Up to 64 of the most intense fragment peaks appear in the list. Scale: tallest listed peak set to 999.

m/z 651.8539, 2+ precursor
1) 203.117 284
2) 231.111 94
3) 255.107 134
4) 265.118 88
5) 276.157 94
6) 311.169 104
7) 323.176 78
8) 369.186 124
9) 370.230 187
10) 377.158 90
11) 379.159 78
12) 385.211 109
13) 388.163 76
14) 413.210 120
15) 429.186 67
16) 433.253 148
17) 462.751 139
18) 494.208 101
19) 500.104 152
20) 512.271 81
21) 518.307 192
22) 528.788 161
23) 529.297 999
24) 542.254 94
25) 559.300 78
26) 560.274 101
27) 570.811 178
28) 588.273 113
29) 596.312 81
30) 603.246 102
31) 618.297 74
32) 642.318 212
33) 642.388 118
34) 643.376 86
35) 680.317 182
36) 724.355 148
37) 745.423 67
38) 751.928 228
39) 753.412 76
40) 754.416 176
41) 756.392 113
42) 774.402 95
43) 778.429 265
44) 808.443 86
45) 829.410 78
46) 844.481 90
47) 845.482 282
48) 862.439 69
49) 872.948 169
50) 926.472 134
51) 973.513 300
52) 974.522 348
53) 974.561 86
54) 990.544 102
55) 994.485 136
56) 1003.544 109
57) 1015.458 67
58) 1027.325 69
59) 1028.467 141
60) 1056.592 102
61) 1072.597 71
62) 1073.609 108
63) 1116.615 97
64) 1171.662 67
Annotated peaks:
mz,ion
276.157,y2 +EK
529.297,y5 +PGV
642.388,y6 +I
844.481,y8 +TT
973.513,y9 +E
1072.597,y10 +V
1171.662,y11 +V
560.274,b5
774.402,b7 +TI
512.271,y5-NH3
542.254,b5-H2O
756.392,b7-H2O
974.522,y9 isotope
Call: MVVETTIPGVEK, 99%
Modifications: none
Molecular formula: C57H99N13O19S
Monoisotopic mass: 1301.6901 Da
Precursor mass error: +2.4 ppm
Backbone bonds with an ion: 8 of 11
Protein match: Fumarate hydratase class II (fumC, A5FAJ1)
Protein's organism: Flavobacterium johnsoniae
Measured neutral mass: 1301.693 Da

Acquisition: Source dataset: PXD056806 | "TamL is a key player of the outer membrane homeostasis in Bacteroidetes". The sample comes from Flavobacterium johnsoniae. Peptides were produced with trypsin as the protease. Data acquired on timsTOF Pro.